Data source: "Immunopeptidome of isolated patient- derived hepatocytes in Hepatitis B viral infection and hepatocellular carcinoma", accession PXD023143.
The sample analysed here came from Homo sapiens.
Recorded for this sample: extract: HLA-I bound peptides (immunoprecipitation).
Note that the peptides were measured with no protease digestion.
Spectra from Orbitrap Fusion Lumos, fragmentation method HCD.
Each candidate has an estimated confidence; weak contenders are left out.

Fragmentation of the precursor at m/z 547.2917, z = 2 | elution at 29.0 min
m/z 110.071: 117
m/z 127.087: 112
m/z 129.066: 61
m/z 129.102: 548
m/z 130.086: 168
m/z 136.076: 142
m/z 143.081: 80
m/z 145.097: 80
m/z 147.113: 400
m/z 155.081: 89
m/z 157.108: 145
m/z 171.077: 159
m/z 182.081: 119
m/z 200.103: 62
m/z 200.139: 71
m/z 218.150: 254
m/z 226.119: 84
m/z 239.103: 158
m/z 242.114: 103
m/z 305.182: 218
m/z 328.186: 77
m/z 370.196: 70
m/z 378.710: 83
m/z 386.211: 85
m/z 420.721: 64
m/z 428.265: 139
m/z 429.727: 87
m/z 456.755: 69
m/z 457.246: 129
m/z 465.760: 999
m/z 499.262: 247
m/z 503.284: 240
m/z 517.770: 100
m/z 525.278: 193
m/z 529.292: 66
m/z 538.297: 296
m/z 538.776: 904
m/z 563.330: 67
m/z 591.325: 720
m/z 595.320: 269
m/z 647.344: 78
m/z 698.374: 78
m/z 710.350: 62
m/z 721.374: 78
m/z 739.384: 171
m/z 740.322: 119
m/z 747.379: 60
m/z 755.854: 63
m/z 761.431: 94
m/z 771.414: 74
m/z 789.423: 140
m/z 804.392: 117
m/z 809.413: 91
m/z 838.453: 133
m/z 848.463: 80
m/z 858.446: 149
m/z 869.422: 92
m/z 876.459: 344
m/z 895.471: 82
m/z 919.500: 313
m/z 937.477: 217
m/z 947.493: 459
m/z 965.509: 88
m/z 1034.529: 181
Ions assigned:
136.076 immonium Y
182.081 y1
239.103 y2
328.186 b5^2
370.196 b6-NH3^2
378.710 b6^2
456.755 b8^2
499.262 b4
538.776 precursor-NH3^2
595.320 y5
710.350 y6
739.384 b6-NH3
809.413 y7
838.453 b7-NH3
895.471 b8-NH3
937.477 y8
Peptide: RQVDRTVGY
Confidence in the match: 99%
Other candidates: -
Chemical formula: C46H76N16O15; Share of listed intensity explained: 25%; Bond coverage: 8 of 8; Organism: Homo sapiens; Measured neutral mass: 1092.569 Da; Residues whose order the peaks leave open: none
Looks chimeric with: RSAIYPTSAK, 2+, precursor 547.30. Ions: y1 147.113, y2 218.150, y3 305.182, b4 428.265, y5 503.284, b5 591.325, b7 789.423, b8 876.459, b9 947.493